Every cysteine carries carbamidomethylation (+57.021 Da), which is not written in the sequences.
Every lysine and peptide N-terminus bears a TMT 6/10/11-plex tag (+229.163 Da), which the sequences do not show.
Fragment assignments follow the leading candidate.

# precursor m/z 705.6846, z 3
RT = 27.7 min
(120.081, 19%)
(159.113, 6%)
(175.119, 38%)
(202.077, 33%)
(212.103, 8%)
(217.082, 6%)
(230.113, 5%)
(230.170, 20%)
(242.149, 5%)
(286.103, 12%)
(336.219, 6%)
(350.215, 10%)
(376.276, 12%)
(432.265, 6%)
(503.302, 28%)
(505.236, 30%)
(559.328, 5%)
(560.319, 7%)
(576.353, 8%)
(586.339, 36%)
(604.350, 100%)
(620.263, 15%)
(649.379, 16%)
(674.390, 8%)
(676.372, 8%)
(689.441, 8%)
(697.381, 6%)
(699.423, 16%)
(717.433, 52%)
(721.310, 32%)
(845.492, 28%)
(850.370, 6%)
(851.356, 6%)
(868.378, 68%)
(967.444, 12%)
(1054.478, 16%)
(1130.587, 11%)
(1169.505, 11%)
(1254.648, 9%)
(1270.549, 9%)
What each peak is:
y1 +R	175.12
y4 +NTD	505.24
y5 +N[Deamidated]	620.26
y6 +T	721.31
y7 +F	868.38
y8 +V	967.44
y9 +S	1054.48
y10 +D	1169.51
y11 +T	1270.55
b2 +TT	432.27
b3 +A	503.30
b4 +T	604.35
b5 +I	717.43
b6 +Q	845.49
y7-H2O	850.37
y7-NH3	851.36
b4-H2O	586.34
b5-H2O	699.42
b9-H2O	1130.59
a4	576.35
a5	689.44
int. QT-H2O	212.10
int. TD	217.08
int. QT	230.11
int. IQ	242.15
imm F	120.08
tag ion	230.17
Plausible peptides:
  TTATIQTDSVFTN[Deamidated]NTDR [confident]
Modified residues: deamidation on N13
Molecular formula: C85[13C]4H144N23[15N]O35
Monoisotopic mass: 2114.0330 Da
Error: -0.5 ppm
Bond coverage: 13 of 16
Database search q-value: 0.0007
Neutral mass: 2114.032 Da

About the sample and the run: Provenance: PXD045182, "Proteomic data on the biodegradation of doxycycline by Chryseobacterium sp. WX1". The specimen is from Chryseobacterium sp. P567. Sample details: strain: WX1; material: cells; time: 24 h; medium: doxycycline degradation medium. Protease: trypsin. The instrument in this experiment was Orbitrap Exploris 480; ions were fragmented by HCD.